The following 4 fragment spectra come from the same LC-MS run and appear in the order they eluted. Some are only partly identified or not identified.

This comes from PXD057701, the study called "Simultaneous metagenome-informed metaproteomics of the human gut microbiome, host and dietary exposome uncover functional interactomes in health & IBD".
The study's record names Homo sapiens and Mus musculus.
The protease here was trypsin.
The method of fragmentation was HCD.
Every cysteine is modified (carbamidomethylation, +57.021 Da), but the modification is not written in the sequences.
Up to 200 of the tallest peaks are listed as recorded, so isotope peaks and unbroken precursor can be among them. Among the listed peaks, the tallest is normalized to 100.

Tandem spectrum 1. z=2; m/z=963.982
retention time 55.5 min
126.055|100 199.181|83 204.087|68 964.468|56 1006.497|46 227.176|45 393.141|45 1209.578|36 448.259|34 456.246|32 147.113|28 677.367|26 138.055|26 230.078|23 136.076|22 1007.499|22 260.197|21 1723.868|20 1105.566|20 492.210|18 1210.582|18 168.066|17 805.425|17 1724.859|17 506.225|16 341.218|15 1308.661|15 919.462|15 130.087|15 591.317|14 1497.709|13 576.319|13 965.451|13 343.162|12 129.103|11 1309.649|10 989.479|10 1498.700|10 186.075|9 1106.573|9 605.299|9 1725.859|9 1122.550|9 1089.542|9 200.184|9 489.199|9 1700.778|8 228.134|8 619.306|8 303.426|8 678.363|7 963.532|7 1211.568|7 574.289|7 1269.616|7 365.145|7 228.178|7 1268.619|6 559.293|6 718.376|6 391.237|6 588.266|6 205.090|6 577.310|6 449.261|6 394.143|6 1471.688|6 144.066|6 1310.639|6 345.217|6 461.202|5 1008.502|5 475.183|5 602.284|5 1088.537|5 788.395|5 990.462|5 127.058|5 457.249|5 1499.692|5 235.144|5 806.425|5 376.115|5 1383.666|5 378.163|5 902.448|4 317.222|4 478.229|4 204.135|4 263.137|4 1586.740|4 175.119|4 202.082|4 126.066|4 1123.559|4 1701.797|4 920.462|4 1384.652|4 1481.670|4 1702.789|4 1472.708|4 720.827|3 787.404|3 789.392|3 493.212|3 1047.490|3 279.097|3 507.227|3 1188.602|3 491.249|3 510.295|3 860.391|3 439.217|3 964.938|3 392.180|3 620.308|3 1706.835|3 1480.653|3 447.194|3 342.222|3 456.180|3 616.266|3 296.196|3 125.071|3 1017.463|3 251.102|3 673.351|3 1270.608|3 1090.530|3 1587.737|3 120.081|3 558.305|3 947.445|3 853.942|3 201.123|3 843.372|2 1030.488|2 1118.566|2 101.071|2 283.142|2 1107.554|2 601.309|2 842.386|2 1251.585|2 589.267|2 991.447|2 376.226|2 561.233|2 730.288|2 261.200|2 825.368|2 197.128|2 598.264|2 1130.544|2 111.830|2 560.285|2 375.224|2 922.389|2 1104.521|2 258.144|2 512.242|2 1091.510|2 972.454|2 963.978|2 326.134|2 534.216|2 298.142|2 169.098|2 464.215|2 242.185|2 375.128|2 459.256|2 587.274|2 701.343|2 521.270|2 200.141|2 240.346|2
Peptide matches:
  LINDYVS[HexNAc]NQTQGMIK	moderate, 70%
  LINDYVSN[HexNAc]QTQGMIK	very low, 15%
Fragment annotation (top candidate): 101.07 Q immonium | 129.10 y1-H2O | 130.09 y1-NH3 | 136.08 Y immonium | 147.11 y1 | 199.18 a2 | 200.14 internal IN-CO | 200.18 a2 isotope | 202.08 internal ND-CO | 227.18 b2 | 228.13 internal IN | 228.18 b2 isotope | 230.08 internal ND | 235.14 internal YV-CO | 242.19 y2-H2O | 251.10 internal DY-CO | 260.20 y2 | 261.20 y2 isotope | 263.14 internal YV | 279.10 internal DY | 341.22 b3 | 342.22 b3 isotope | 343.16 internal IND | 391.24 y3 | 393.14 internal NDY | 394.14 internal NDY isotope | 439.22 b4-NH3 | 448.26 y4 | 449.26 y4 isotope | 456.25 b4 | 457.25 b4 isotope | 492.21 internal NDYV | 493.21 internal NDYV isotope | 506.23 internal INDY | 507.23 internal INDY isotope | 559.29 y5-NH3 | 576.32 y5 | 591.32 a5 | 602.28 b5-NH3 | 605.30 y9++ | 619.31 b5 | 620.31 b5 isotope | 677.37 y6 | 718.38 b6 | 788.40 y7-NH3 | 789.39 y7-NH3 isotope | 805.43 y7 | 806.43 y7 isotope | 842.39 y13-NH3++ | 902.45 y8-NH3 | 919.46 y8 | 920.46 y8 isotope | 963.98 prec++ | 1104.52 b8-H2O | 1209.58 y9 | 1210.58 y9 isotope | 1586.74 y12 | 1587.74 y12 isotope | 1700.78 y13

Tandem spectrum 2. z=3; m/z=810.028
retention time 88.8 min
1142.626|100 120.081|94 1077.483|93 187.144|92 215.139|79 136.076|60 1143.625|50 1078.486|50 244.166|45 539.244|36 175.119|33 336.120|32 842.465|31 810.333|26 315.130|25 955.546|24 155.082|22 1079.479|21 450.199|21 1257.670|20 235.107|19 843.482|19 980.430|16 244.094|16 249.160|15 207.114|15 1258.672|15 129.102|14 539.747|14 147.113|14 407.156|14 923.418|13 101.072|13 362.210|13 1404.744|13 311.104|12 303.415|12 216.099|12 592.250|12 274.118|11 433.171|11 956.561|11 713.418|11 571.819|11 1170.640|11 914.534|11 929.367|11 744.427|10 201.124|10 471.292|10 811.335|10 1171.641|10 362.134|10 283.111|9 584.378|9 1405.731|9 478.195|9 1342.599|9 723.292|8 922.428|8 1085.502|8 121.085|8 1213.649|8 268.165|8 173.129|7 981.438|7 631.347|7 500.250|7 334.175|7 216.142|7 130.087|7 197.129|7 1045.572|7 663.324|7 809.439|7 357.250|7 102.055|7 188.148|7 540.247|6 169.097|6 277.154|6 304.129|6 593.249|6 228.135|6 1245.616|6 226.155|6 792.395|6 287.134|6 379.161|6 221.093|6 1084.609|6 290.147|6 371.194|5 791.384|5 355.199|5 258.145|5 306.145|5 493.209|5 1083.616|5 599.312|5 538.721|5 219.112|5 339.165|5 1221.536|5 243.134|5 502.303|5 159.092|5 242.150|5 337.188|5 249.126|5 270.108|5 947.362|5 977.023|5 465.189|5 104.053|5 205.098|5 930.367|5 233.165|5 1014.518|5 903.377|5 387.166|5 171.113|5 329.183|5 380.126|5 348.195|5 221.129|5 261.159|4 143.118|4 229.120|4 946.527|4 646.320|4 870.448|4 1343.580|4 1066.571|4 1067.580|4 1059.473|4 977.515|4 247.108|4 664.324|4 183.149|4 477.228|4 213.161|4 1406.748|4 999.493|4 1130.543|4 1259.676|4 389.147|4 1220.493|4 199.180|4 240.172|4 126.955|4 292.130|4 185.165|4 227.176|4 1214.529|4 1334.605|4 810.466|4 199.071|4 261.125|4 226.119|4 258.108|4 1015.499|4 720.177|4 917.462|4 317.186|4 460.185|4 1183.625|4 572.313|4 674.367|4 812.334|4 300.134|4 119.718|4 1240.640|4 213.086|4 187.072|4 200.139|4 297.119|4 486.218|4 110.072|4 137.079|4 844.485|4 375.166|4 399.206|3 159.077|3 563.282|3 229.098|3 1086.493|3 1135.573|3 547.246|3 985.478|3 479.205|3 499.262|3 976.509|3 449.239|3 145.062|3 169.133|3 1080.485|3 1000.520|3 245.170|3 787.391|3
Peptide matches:
  M[Oxidation]YSIN[Deamidated]GYTFGSLPGLSMCAADR	high, 85%
Taxon: Mus musculus
Fragment annotation: 104.05 M immonium | 120.08 F immonium | 121.09 F immonium isotope | 136.08 Y immonium | 137.08 Y immonium isotope | 175.12 y1 | 247.11 b2-CH4SO | 258.11 internal AAD | 258.15 internal GSL | 268.17 internal LPG | 274.12 internal FGS-H2O | 283.11 a2 | 290.15 y2 | 292.13 internal FGS | 306.15 internal TFG | 311.10 b2 | 336.12 internal N[Deamidated]GY | 355.20 internal GSLP | 380.13 b3-H2O | 493.21 b4-H2O | 539.24 y10++ | 539.75 y10++ isotope | 540.25 y10++ 2nd isotope | 592.25 y5 | 593.25 y5 isotope | 723.29 y6 | 923.42 y8 | 929.37 b8-H2O | 930.37 b8-H2O isotope | 980.43 y9 | 981.44 y9 isotope | 1077.48 y10 | 1078.49 y10 isotope | 1214.53 prec++ | 1220.49 b11-H2O

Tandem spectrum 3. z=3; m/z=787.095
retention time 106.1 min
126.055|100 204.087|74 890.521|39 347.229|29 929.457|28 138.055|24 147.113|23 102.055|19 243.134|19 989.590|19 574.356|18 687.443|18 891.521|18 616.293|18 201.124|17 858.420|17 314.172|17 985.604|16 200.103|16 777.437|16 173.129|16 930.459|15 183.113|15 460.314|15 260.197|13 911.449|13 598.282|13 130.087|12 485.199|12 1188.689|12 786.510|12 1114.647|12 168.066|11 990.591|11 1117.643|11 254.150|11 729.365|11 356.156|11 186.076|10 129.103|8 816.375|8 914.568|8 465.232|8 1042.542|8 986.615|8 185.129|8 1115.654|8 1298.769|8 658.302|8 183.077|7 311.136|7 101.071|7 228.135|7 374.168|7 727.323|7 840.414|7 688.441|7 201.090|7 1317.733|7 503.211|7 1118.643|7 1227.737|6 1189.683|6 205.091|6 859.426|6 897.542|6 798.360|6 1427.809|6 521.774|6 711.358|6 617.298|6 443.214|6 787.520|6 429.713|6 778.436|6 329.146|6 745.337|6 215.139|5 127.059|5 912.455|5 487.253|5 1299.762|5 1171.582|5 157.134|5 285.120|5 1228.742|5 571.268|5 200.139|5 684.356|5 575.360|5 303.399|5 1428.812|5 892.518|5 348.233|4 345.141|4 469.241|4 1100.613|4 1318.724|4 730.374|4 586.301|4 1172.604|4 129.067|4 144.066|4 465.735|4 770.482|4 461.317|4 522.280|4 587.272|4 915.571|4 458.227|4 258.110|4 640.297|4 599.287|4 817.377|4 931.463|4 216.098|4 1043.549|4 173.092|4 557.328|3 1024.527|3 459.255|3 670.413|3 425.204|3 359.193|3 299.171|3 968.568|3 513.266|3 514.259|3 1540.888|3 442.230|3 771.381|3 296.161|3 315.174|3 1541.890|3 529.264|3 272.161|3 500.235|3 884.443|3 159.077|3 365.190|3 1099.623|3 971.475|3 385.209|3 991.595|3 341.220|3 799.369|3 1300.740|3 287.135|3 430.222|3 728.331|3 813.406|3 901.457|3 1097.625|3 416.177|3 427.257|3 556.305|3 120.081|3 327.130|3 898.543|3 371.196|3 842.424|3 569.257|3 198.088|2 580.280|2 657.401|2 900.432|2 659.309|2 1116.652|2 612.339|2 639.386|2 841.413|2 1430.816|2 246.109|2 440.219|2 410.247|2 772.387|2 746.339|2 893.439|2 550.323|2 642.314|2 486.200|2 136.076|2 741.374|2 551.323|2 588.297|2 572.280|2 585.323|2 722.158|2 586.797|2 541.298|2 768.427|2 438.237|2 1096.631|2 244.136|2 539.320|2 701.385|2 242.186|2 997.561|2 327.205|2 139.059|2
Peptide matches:
  ISASGAELEALEAQVLN[HexNAc]LSLK	low, 55%
Fragment annotation: 101.07 Q immonium | 102.06 E immonium | 129.10 y1-H2O | 130.09 y1-NH3 | 147.11 y1 | 173.13 a2 | 183.11 b2-H2O | 198.09 internal ASG-H2O | 201.12 b2 | 216.10 internal ASG | 242.19 y2-H2O | 246.11 internal SAS | 254.15 b3-H2O | 258.11 internal GAE | 260.20 y2 | 272.16 b3 | 287.14 internal ASGA | 296.16 internal AEL-H2O | 299.17 internal AQV | 311.14 internal EAQ-H2O | 314.17 internal AEL | 315.17 internal AEL isotope | 329.15 internal EAQ | 341.22 internal QVL | 345.14 internal SGAE | 347.23 y3 | 348.23 y3 isotope | 359.19 b4 | 371.20 internal GAEL | 385.21 internal ALEA | 427.26 internal LEAL | 442.23 internal LEAQ | 443.21 internal AELE | 459.26 a6 | 460.31 y4 | 461.32 y4 isotope | 469.24 b6-H2O | 487.25 b6 | 550.32 y8-H2O++ | 588.30 a7 | 598.28 b7-H2O | 599.29 b7-H2O isotope | 616.29 b7 | 617.30 b7 isotope | 777.44 y5 | 778.44 y5 isotope | 840.41 b9-H2O | 841.41 b9-H2O isotope | 858.42 b9 | 859.43 b9 isotope | 890.52 y6 | 891.52 y6 isotope | 892.52 y6 2nd isotope | 911.45 b10-H2O | 912.46 b10-H2O isotope | 929.46 b10 | 930.46 b10 isotope | 931.46 b10 2nd isotope | 989.59 y7 | 990.59 y7 isotope | 991.60 y7 2nd isotope | 1024.53 b11-H2O | 1042.54 b11 | 1043.55 b11 isotope | 1100.61 y8-NH3 | 1117.64 y8 | 1118.64 y8 isotope | 1171.58 b12 | 1188.69 y9 | 1189.68 y9 isotope | 1317.73 y10 | 1430.82 y11

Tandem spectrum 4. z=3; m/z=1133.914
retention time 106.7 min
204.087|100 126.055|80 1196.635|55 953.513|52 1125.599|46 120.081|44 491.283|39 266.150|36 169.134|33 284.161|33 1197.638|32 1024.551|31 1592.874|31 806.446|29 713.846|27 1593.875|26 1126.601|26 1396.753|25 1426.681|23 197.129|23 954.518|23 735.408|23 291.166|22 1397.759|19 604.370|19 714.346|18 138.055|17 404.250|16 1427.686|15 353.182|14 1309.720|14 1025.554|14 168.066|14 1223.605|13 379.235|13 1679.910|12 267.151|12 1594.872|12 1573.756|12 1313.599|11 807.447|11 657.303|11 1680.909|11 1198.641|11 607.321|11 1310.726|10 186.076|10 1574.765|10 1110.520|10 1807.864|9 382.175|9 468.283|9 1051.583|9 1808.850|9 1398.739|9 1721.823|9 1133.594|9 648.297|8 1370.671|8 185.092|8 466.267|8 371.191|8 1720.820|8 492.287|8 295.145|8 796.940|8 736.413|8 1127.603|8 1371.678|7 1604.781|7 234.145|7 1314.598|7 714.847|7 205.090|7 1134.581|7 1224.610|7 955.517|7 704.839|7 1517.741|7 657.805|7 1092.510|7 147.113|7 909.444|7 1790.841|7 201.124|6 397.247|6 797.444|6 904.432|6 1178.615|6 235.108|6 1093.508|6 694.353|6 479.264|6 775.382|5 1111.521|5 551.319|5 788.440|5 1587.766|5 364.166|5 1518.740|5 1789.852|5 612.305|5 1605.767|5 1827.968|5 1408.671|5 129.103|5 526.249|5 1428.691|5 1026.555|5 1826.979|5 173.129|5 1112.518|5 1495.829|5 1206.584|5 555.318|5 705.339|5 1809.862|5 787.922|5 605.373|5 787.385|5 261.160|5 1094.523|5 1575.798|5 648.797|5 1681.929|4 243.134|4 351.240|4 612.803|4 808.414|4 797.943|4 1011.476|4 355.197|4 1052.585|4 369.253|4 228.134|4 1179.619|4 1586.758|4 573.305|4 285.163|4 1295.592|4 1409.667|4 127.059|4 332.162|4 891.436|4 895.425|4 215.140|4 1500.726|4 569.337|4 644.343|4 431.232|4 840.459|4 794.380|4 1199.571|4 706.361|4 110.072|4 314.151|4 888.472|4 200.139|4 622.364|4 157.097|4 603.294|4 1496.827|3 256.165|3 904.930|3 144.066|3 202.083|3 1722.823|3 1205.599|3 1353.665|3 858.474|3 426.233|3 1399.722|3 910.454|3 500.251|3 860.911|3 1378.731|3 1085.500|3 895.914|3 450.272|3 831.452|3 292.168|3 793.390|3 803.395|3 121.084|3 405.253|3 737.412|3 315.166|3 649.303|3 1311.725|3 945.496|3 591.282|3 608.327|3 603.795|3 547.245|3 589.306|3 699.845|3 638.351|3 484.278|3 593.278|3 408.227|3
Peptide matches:
  ELVHQSNTSN[HexNAc]IFFSPVSIATAFAMLSLGSK	moderate, 65%
  ELVHQSNTS[HexNAc]NIFFSPVSIATAFAMLSLGSK	very low, 15%
  ELVHQSN[HexNAc]TSNIFFSPVSIATAFAMLSLGSK	very low, 5%
Fragment annotation (top candidate): 110.07 H immonium | 120.08 F immonium | 121.08 F immonium isotope | 129.10 y1-H2O | 147.11 y1 | 157.10 internal SP-CO | 169.13 internal PV-CO | 173.13 internal SI-CO | 185.09 internal SP | 197.13 internal PV | 201.12 internal SI | 202.08 internal SN | 215.14 a2 | 234.15 y2 | 235.11 internal FS | 243.13 b2 | 261.16 internal IF | 266.15 internal SPV-H2O | 267.15 internal FF-CO | 284.16 internal SPV | 285.16 internal SPV isotope | 291.17 y3 | 292.17 y3 isotope | 295.15 internal FF | 314.15 internal FSP-H2O | 332.16 internal FSP | 364.17 internal FFS-H2O | 371.19 internal SPVS | 382.18 internal FFS | 397.25 internal PVSI | 404.25 y4 | 405.25 y4 isotope | 408.23 internal IFF | 431.23 internal FSPV | 468.28 internal PVSIA | 479.26 b4 | 491.28 y5 | 492.29 y5 isotope | 589.31 b5-H2O | 604.37 y6 | 605.37 y6 isotope | 607.32 b5 | 608.33 b5 isotope | 648.30 b10-H2O++ | 648.80 b10-H2O++ isotope | 649.30 b10-H2O++ 2nd isotope | 657.30 b10++ | 657.81 b10++ isotope | 694.35 b6 | 704.84 b11-H2O++ | 705.34 b11-H2O++ isotope | 713.85 b11++ | 714.35 b11++ isotope | 714.85 b11++ 2nd isotope | 735.41 y7 | 736.41 y7 isotope | 737.41 y7 2nd isotope | 787.39 b12++ | 788.44 y8-H2O | 796.94 y16++ | 797.44 y16++ isotope | 797.94 y16++ 2nd isotope | 806.45 y8 | 807.45 y8 isotope | 831.45 y17-H2O++ | 840.46 y17++ | 860.91 b13++ | 891.44 b8-H2O | 895.43 b14-H2O++ | 895.91 b14-NH3++ | 904.43 b14++ | 904.93 b14++ isotope | 909.44 b8 | 910.45 b8 isotope | 953.51 y9 | 954.52 y9 isotope | 955.52 y9 2nd isotope | 1024.55 y10 | 1025.55 y10 isotope | 1026.56 y10 2nd isotope | 1125.60 y11 | 1126.60 y11 isotope | 1127.60 y11 2nd isotope | 1178.62 y12-H2O | 1179.62 y12-H2O isotope | 1196.64 y12 | 1197.64 y12 isotope | 1198.64 y12 2nd isotope | 1295.59 b10-H2O | 1309.72 y13 | 1310.73 y13 isotope | 1311.73 y13 2nd isotope | 1313.60 b10 | 1314.60 b10 isotope | 1378.73 y14-H2O | 1396.75 y14 | 1397.76 y14 isotope | 1408.67 b11-H2O | 1409.67 b11-H2O isotope | 1426.68 b11 | 1427.69 b11 isotope | 1428.69 b11 2nd isotope | 1495.83 y15 | 1496.83 y15 isotope | 1573.76 b12 | 1574.77 b12 isotope | 1592.87 y16 | 1593.88 y16 isotope | 1594.87 y16 2nd isotope | 1679.91 y17 | 1680.91 y17 isotope | 1720.82 b13 | 1721.82 b13 isotope | 1722.82 b13 2nd isotope | 1789.85 b14-H2O | 1790.84 b14-NH3 | 1807.86 b14 | 1826.98 y18 | 1827.97 y18 isotope